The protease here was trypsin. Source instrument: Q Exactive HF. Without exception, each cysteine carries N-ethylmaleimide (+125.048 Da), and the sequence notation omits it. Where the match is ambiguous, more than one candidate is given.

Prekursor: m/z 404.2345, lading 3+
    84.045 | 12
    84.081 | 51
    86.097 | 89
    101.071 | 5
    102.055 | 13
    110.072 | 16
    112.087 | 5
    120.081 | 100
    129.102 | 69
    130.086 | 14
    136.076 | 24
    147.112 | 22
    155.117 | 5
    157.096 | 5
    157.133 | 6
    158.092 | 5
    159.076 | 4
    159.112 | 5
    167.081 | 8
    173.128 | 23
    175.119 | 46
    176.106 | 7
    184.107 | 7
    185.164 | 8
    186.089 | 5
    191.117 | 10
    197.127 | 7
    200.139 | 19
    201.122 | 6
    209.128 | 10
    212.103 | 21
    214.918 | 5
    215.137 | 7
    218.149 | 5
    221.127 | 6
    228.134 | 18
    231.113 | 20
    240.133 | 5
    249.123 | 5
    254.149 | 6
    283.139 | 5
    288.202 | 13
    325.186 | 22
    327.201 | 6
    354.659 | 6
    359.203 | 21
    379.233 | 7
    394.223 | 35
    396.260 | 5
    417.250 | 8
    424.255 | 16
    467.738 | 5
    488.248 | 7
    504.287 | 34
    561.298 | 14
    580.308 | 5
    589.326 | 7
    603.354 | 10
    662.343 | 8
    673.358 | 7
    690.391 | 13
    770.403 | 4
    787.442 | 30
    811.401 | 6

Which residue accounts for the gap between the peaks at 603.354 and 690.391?
They sit 87.037 apart, and that matches serine (S) (residue mass 87.032).

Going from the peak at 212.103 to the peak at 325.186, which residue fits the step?
Measured gap 113.083 versus residue mass 113.084: a match to leucine or isoleucine (L/I).

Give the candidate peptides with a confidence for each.
PNLVPSVSNKR [0.99]

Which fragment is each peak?
- y1, 175.119
- y4, 504.287
- y5, 603.354
- y6, 690.391
- y7, 787.442
- y7^2, 394.223
- b2, 212.103
- b3, 325.186
- b4, 424.255
- y1-NH3, 158.092
- y6-NH3, 673.358
- a2, 184.107
- a4, 396.260
- int. NLV, 327.201
- immonium K-NH3, 84.081
- immonium L/I, 86.097
- immonium R-NH3, 112.087

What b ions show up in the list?
b2, b3 and b4.